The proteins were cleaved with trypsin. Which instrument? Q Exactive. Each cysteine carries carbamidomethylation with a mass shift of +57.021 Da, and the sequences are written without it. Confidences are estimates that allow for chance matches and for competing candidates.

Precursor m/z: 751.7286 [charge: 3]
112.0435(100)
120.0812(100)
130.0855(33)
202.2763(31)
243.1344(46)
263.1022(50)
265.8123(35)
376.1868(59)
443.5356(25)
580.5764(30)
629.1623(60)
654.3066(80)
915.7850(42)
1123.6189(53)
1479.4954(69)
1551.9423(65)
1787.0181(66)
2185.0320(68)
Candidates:
1. FDIVNPTSSLALEVLNTYEK | 60%
Labelled peaks:
m/z 120.0812: imm(F)
m/z 654.3066: y(5)
m/z 376.1868: b(3)
m/z 263.1022: b(2)
m/z 130.0855: y(1)-NH3